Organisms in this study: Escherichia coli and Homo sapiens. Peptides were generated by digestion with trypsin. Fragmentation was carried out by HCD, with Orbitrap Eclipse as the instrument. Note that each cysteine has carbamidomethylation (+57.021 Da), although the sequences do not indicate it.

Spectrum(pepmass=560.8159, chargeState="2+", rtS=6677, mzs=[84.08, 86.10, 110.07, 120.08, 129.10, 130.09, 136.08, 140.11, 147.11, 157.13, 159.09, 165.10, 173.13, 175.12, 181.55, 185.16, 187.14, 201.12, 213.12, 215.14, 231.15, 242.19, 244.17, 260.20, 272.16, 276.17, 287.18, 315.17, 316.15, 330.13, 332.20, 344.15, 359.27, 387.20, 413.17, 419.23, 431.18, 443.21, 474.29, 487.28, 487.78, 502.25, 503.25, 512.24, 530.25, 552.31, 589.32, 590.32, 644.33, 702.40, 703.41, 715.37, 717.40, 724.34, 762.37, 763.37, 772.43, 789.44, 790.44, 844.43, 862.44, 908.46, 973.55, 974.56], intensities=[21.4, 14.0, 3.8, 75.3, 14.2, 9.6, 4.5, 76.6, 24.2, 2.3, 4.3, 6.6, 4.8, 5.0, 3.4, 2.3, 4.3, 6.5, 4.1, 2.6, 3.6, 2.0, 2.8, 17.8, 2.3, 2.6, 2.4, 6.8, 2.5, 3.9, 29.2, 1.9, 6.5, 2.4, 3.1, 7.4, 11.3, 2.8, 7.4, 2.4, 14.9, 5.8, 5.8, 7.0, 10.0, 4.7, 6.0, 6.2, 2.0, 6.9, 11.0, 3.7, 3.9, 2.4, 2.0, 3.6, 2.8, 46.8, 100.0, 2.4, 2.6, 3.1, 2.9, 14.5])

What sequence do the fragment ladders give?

The precursor m/z of 560.8159 at charge 2+ translates to a neutral mass of 1119.617 Da.

y ions read from the C-terminal end; the starting point is water plus a proton (19.018):
y1 147.11: +128.09 = K
y2 260.20: +113.09 = L/I
y3 359.27: +99.07 = V
y4 474.29: +115.02 = D
y5 589.32: +115.03 = D
y6 702.40: +113.08 = L/I
y7 789.44: +87.04 = S
y(n) 973.55: +184.11 = a gap, perhaps A + L/I
What is left from the last y ion to MH+: 147.07 = F

For the b series, read from the N-terminus and start from a proton (1.007):
b(n) 332.20: +331.19 = residues left unassigned
b(n) 419.23: +87.03 = S
b(n) 762.37: +343.14 = residues left unassigned
Subtract the last b ion from the whole peptide (MH+, less water): 340.24 = residues left unassigned

Reading, N- to C-terminus: F[184.11]SLDDVLK (unresolved stretches are given as masses). Any L could be I.

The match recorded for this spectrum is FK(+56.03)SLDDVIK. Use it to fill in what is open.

Gap 184.11 -> K(+56.03) (184.121)
The whole peptide comes to 1119.618 Da, against 1119.617 measured.

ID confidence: 90%
Fragment assignments: 147.11 = y1, 260.20 = y2, 359.27 = y3, 474.29 = y4, 589.32 = y5, 702.40 = y6, 789.44 = y7, 973.55 = y8, 487.28 = y8++, 332.20 = b2, 419.23 = b3, 762.37 = b6, 129.10 = y1-H2O, 130.09 = y1-NH3, 242.19 = y2-H2O, 315.17 = b2-NH3, 316.15 = SLD internal, 330.13 = DDV internal, 344.15 = LDD internal, 431.18 = SLDD internal, 443.21 = LDDV internal, 84.08 = imm. K-NH3, 86.10 = imm. L/I, 120.08 = imm. F